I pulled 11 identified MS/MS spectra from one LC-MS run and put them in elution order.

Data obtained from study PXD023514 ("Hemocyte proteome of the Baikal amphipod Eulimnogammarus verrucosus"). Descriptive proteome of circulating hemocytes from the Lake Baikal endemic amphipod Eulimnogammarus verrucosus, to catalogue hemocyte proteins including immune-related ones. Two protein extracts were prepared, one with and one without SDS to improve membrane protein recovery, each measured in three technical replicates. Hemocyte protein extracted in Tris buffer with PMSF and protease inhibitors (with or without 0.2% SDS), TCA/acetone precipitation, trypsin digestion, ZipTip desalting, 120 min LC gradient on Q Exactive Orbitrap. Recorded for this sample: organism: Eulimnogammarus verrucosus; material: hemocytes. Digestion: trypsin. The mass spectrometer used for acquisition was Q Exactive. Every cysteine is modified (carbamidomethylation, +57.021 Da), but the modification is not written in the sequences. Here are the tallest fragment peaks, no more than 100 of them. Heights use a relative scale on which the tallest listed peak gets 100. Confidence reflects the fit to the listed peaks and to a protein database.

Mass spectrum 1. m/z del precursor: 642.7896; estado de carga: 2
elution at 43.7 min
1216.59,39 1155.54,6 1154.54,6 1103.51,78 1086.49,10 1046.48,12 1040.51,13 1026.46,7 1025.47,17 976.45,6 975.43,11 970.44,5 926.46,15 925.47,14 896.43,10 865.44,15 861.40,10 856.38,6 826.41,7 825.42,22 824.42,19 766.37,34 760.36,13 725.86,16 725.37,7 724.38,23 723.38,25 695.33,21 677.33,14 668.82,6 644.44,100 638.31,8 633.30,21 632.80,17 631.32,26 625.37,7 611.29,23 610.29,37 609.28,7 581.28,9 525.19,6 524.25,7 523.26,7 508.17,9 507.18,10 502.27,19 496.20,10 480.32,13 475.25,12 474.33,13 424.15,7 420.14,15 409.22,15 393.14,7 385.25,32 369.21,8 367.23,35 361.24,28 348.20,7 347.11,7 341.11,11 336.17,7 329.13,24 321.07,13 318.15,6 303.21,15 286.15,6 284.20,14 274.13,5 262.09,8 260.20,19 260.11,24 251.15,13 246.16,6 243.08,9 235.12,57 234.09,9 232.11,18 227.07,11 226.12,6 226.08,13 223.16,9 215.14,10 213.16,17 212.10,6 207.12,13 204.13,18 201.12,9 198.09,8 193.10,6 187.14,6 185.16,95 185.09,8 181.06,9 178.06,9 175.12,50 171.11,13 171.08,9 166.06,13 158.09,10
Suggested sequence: VCCVAGYGDVGK (0.90)
Theoretical neutral mass: 1283.5638 Da | Share of listed intensity explained: 13% | Order taken from the database: V1-C2, G8-D9, G11-K12
Interpreted peaks:
ion	m/z
y8	766.37
b2	260.11
y7	695.33
y2	204.13
a2	232.11
y10	1025.47
y3	303.21
b3	420.14
y9	865.44
y7-18	677.33
y5	475.25
y6	638.31

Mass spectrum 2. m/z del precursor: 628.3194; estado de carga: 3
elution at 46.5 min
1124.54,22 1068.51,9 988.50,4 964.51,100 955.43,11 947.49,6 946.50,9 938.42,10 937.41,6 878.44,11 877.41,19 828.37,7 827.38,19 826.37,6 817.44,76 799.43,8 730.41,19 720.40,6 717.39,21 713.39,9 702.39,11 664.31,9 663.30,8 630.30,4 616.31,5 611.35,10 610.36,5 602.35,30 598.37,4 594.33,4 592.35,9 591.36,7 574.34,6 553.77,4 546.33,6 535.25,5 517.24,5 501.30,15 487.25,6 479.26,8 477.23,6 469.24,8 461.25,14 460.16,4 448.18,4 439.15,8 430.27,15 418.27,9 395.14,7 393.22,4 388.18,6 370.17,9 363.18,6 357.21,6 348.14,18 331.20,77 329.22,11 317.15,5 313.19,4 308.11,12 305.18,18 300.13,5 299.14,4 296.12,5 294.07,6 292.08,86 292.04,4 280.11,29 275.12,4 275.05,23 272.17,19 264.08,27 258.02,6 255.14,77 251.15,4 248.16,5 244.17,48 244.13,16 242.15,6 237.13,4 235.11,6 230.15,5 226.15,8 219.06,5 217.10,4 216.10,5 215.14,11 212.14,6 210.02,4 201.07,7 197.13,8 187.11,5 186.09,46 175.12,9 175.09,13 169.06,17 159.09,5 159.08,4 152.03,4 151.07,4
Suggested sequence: EIVHLQTGQCGNQIGTK (0.90)
Theoretical neutral mass: 1881.9367 Da | Share of listed intensity explained: 11% | Order taken from the database: E1-H4, T7-Q9, G11-N12, T16-K17
Interpreted peaks:
ion	m/z
y7	717.39
y8	877.41
y3	305.18
b4-18	461.25
a2	215.14
b6-18	702.39
b5	592.35
y4	418.27
b4	479.26
b6	720.40
y5	546.33
b5-18	574.34
y2	248.16
y2-18	230.15

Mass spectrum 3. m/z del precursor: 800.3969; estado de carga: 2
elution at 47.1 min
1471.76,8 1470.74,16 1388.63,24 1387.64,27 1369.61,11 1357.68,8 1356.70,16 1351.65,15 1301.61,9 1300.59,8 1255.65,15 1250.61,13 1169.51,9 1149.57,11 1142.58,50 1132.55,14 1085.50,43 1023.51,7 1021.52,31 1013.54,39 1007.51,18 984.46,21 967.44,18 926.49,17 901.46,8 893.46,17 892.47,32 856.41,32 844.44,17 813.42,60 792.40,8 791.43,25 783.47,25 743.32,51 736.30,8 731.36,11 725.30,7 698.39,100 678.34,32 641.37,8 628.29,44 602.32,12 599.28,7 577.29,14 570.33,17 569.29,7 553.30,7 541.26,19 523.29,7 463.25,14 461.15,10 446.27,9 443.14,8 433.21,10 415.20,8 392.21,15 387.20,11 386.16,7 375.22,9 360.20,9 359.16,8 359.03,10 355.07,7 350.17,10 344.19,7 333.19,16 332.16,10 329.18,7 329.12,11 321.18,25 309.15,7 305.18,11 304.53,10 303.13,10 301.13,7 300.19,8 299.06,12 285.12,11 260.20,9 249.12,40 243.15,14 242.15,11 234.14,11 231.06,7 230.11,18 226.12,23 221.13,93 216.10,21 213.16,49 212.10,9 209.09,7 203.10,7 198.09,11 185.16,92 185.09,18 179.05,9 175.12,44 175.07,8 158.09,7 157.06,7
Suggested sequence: TFTTQETLTNASSAK (0.99)
Theoretical neutral mass: 1598.7788 Da | Share of listed intensity explained: 22% | Order taken from the database: T1-F2, S13-K15
Interpreted peaks:
ion	m/z
a2	221.13
b2	249.12
y7	678.34
y9	892.47
y10	1021.52
y8	791.43
y4	392.21
y13	1351.65
y6	577.29
y5	463.25
y11-17	1132.55
y12	1250.61
y3	305.18
y11	1149.57
b3	350.17
b3-18	332.16
b4-18	433.21
b9	1023.51
int LTN	329.18

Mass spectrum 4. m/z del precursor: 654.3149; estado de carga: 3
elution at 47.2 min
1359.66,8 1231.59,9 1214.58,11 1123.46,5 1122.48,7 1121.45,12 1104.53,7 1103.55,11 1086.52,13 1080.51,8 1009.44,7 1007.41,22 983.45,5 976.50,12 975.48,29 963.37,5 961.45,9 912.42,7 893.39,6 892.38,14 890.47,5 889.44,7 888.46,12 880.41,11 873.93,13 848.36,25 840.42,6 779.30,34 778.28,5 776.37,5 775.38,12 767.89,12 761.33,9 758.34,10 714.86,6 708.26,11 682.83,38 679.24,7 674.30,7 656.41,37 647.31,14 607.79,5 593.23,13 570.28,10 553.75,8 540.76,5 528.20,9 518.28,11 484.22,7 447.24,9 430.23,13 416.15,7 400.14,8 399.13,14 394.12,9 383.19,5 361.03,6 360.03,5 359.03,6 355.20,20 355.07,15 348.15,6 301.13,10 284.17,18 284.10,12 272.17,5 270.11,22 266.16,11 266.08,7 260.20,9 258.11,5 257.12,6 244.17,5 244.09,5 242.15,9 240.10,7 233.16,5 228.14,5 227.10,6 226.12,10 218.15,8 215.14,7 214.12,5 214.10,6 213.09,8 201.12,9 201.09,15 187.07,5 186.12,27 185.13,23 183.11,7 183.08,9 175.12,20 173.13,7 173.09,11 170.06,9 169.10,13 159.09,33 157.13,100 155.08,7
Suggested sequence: AIGSGSEGAQQSLQEAYHK (0.99)
Theoretical neutral mass: 1959.9286 Da | Share of listed intensity explained: 29% | Order taken from the database: A1-I2, S4-E7, G8-A9, H18-K19
Interpreted peaks:
ion	m/z
a2	157.13
y8	975.48
b2	185.13
y2	284.17
y5	647.31
y9-17	1086.52
y6	775.38
y7	888.46
y17-17(2+)	880.41
y10-17	1214.58
y4	518.28
y9	1103.55
y2-18	266.16
y6-17	758.34
b3	242.15
y3	447.24
y10	1231.59
y12	1359.66
int EGA-18	240.10
int GAQ	257.12
int EGA	258.11
y10-17(2+)	607.79

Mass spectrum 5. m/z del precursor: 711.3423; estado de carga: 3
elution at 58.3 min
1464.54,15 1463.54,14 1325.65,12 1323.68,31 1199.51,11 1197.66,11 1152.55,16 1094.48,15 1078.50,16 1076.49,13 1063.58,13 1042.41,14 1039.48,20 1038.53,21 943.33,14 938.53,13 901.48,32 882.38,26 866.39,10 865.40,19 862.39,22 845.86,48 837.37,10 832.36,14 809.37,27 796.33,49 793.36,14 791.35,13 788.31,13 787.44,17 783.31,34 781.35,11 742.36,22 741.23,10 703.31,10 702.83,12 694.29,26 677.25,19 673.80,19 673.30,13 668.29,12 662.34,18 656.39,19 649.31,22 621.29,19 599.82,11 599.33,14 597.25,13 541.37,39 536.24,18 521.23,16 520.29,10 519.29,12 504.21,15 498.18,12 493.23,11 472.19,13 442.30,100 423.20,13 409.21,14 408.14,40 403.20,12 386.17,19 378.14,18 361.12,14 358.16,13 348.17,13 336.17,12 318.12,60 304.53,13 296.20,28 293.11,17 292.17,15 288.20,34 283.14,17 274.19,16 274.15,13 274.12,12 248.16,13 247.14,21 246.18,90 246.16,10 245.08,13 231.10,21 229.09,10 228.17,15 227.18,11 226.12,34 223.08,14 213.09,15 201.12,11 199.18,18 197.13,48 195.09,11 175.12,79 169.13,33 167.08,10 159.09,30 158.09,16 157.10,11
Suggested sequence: KYEDICPSTHNMDVPVVK (0.99)
Theoretical neutral mass: 2131.0078 Da | Share of listed intensity explained: 35% | Order taken from the database: K1-Y2, E3-D4, P7-T9, P15-V16, V17-K18
Interpreted peaks:
ion	m/z
y4	442.30
y2	246.18
b13(2+)	796.33
b14(2+)	845.86
int YED	408.14
y5	541.37
y8	901.48
y12	1323.68
int VPV	296.20
y13(2+)	742.36
b11(2+)+i	673.80
y6	656.39
b4	536.24
y12(2+)	662.34
y7	787.44
int YEDI	521.23
b9	1094.48
b2	292.17
y2-18	228.17
b2-18	274.15
b11(2+)	673.30
int EDI	358.16
int PSTH	423.20
b3-18	403.20
int HNMD	498.18

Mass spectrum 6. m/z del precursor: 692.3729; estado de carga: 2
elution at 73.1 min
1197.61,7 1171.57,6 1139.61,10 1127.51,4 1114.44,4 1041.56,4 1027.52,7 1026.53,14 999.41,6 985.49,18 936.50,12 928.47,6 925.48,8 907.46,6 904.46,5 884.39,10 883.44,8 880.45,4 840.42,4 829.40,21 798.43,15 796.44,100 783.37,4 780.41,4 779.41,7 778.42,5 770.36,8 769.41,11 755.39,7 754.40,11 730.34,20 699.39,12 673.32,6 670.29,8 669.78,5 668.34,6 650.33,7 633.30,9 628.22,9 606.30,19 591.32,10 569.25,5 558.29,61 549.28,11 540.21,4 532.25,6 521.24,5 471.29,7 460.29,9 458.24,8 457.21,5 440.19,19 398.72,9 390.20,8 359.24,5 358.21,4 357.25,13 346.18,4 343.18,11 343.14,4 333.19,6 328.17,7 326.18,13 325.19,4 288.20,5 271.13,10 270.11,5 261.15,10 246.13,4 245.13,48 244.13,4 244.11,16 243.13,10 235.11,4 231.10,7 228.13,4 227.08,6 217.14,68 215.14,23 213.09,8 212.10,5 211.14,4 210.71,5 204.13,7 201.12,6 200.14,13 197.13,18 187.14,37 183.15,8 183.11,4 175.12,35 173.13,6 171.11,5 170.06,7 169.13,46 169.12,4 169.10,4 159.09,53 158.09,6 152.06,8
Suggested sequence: IMLTEPPMNPLK (0.99)
Theoretical neutral mass: 1382.7302 Da | Share of listed intensity explained: 28% | Order taken from the database: I1-M2, P7-M8, P10-K12
Interpreted peaks:
ion	m/z
y7	796.44
a2	217.14
b2	245.13
y9	1026.53
y3	357.25
y6	699.39
y10	1139.61
y7(2+)	398.72
y8	925.48
int MLT-18	328.17
int PPMNPL	650.33
y7-17	779.41
y4	471.29
y8-18	907.46
int NPL	325.19
int MLT	346.18
b3	358.21

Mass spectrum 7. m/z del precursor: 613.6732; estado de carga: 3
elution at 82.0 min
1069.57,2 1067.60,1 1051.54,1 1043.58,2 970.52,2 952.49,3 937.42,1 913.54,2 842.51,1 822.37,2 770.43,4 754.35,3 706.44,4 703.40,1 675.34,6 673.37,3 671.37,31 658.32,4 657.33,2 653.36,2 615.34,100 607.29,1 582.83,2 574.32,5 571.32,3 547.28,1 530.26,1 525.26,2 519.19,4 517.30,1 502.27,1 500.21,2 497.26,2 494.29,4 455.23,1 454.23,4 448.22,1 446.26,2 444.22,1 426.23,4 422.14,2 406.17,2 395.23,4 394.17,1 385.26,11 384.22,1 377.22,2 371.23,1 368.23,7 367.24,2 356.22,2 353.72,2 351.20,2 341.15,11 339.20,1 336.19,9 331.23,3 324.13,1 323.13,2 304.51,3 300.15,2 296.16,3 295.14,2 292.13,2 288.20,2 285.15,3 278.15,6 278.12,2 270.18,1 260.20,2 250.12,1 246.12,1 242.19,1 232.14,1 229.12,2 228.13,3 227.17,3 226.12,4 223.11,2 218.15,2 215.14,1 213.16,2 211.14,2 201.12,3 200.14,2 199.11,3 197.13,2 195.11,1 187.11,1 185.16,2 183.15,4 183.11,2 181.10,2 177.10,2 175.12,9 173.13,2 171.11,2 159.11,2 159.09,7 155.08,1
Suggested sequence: VGINYQPPTVVPGADLAK (0.99)
Theoretical neutral mass: 1837.9938 Da | Share of listed intensity explained: 36% | Order taken from the database: V1-I3, P8-V10, A17-K18
Interpreted peaks:
ion	m/z
y7	671.37
int PGAD	341.15
y7(2+)	336.19
b6	675.34
int PPT-18	278.15
y6	574.32
b6-17	658.32
int PGADL	454.23
int PPTV	395.23
y8	770.43
int PGA	226.12
int PPTVV	494.29
y2-17	201.12
b9-18	952.49
y3	331.23
int GIN	285.15
int PPT	296.16
int PGADLA	525.26
y12(2+)	582.83
int NYQ	406.17
y2	218.15
y2-18	200.14
y8-17(2+)	377.22
int ADL	300.15
y7-18	653.36
y4	446.26
b10	1069.57
b6-18	657.33
b3	270.18
y5	517.30
b5	547.28
b5-17	530.26
y11	1067.60
a3	242.19
int GINY	448.22
b4	384.22
b10-18	1051.54

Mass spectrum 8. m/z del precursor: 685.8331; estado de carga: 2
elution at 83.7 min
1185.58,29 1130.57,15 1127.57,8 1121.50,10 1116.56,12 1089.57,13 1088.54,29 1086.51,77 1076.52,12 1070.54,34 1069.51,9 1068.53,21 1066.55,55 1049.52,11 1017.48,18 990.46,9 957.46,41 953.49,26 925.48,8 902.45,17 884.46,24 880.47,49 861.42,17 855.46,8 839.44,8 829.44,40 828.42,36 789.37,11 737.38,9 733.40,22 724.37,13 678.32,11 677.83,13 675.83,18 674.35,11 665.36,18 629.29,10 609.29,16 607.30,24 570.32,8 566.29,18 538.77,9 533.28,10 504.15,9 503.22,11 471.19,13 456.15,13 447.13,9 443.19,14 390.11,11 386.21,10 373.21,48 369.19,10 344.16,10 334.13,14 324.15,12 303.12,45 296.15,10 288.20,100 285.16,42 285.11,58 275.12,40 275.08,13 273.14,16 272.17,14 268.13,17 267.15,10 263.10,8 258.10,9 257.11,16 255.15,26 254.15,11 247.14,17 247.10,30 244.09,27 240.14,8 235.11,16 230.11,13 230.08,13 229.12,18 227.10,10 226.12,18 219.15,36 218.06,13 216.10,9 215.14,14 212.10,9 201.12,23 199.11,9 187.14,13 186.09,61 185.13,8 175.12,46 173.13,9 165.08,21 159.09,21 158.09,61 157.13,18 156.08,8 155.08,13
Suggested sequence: NAVEEYVYDLR (0.99)
Theoretical neutral mass: 1369.6514 Da | Share of listed intensity explained: 27% | Order taken from the database: N1-A2, Y8-D9
Interpreted peaks:
ion	m/z
y2	288.20
y8	1086.51
b2	186.09
a2	158.09
y1	175.12
b3	285.16
y7	957.46
y6	828.42
y9	1185.58
y4	566.29
y5	665.36
b3-17	268.13
b3-18	267.15

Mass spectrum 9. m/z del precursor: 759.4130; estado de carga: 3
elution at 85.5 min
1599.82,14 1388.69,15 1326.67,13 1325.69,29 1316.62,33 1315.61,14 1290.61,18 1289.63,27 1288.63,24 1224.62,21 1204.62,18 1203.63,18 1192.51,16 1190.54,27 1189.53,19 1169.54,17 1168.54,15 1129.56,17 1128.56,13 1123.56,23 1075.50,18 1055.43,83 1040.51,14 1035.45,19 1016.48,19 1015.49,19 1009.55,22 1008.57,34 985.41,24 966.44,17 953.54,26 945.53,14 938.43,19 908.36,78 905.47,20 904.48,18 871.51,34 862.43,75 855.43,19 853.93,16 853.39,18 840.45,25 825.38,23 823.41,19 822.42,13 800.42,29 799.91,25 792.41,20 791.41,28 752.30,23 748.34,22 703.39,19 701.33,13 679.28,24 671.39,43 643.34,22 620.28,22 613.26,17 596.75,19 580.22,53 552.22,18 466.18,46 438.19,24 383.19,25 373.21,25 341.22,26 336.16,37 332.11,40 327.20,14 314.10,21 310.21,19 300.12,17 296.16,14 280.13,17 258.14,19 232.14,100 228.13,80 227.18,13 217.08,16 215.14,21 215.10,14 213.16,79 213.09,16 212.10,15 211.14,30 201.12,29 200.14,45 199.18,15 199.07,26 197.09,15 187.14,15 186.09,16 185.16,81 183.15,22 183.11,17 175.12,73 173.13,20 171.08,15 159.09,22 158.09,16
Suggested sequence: VLLNLPDSVTTDHISPAGSIAR (0.90)
Theoretical neutral mass: 2275.2172 Da | Share of listed intensity explained: 20% | Order taken from the database: V1-L2, L3-L5, P6-V9, T11-D12, I14-S15, P16-A21
Interpreted peaks:
ion	m/z
a2	185.16
b2	213.16
y17(2+)	862.43
y1	175.12
y7	671.39
y9	871.51
y10	1008.57
y13	1325.69
y12	1224.62
y1-17	158.09
y17-17(2+)	853.93
b13-17	1388.69

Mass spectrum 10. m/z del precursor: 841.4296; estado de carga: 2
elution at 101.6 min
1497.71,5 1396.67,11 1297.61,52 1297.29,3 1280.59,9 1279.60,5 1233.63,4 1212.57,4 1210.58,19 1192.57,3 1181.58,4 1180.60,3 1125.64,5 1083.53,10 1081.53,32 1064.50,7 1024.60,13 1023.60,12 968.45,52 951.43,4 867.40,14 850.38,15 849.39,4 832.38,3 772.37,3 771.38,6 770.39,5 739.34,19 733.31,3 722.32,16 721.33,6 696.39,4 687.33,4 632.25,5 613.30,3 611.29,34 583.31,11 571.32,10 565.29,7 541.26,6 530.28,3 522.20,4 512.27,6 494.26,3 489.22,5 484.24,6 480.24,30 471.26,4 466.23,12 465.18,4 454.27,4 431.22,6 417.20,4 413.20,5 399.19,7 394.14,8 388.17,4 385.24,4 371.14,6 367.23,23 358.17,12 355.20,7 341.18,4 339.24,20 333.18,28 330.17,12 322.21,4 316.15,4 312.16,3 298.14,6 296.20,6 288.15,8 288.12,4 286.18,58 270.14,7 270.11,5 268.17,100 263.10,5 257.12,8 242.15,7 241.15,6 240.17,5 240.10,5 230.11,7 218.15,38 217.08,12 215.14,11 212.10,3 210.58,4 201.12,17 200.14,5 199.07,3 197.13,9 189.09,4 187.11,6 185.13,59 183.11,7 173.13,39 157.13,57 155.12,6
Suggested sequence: ALTVSELTQQMFDAK (0.99)
Theoretical neutral mass: 1680.8393 Da | Share of listed intensity explained: 73% | Order taken from the database: A1-L2, A14-K15
Interpreted peaks:
ion	m/z
b3-18	268.17
b2	185.13
b3	286.18
a2	157.13
y11	1297.61
y8	968.45
y2	218.15
y5	611.29
y9	1081.53
y4	480.24
y3	333.18
b4-18	367.23
y10	1210.58
y6	739.34
y2-17	201.12
y6-17	722.32
y7-17	850.38
y7	867.40
int TQQ	358.17
int SE	217.08
int SEL	330.17
y12	1396.67
int LT	215.14
b6-18	583.31
int LT-18	197.13
y11-17	1280.59
int TVS	288.15
int MFD	394.14
int QQ	257.12
int TVS-18	270.14
int TQ	230.11
int VS	187.11
y6-18	721.33
int SELT	431.22
int TQQM	489.22
y11-18	1279.60
y2-18	200.14
int FD	263.10
b7-18	696.39
int QMFD	522.20
int MFDA	465.18
int SE-28	189.09
b4	385.24
b5-18	454.27
y7-18	849.39
int QQM	388.17
int TVSE	417.20
y3-17	316.15
int TQ-18	212.10
int SE-18	199.07
y10-18	1192.57
int SEL-18	312.16

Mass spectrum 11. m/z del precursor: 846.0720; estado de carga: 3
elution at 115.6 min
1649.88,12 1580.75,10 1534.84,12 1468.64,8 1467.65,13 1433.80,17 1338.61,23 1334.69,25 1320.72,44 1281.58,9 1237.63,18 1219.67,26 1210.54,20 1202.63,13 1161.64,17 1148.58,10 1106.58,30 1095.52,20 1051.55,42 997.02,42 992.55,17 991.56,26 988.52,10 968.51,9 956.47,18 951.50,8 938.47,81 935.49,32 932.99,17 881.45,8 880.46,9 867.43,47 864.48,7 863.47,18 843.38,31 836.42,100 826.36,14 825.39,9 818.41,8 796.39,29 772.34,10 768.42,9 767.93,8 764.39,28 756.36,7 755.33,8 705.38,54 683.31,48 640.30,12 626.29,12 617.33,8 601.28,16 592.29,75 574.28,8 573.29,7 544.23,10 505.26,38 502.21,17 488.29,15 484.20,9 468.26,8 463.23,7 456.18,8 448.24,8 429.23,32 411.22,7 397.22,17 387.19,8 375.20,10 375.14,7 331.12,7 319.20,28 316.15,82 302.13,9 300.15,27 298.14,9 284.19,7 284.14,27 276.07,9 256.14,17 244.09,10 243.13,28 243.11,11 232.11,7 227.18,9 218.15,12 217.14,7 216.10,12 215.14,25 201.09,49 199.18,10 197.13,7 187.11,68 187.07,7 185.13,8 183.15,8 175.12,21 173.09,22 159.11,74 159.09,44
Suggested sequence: AEVSDVGNAILEGADCVMLSGETAK (0.99)
Theoretical neutral mass: 2535.1833 Da | Share of listed intensity explained: 39% | Order taken from the database: A1-E2, G7-N8, A24-K25
Interpreted peaks:
ion	m/z
y8	836.42
int EVS	316.15
y6	592.29
y7	705.38
b2	201.09
y5	505.26
y9	935.49
b9	843.38
y3	319.20
b3	300.15
y13	1338.61
a2	173.09
y10	1095.52
y11	1210.54
b10	956.47
b5	502.21
b6	601.28
b9-17	826.36
y14	1467.65
b7-18	640.30
y2	218.15
int GNA	243.11
int GAD	244.09
b8	772.34
int EVS-18	298.14
b5-18	484.20
int VSD	302.13
y12	1281.58
y8-18	818.41
y4	448.24
b4	387.19
y6-18	574.28
b8-17	755.33
a6	573.29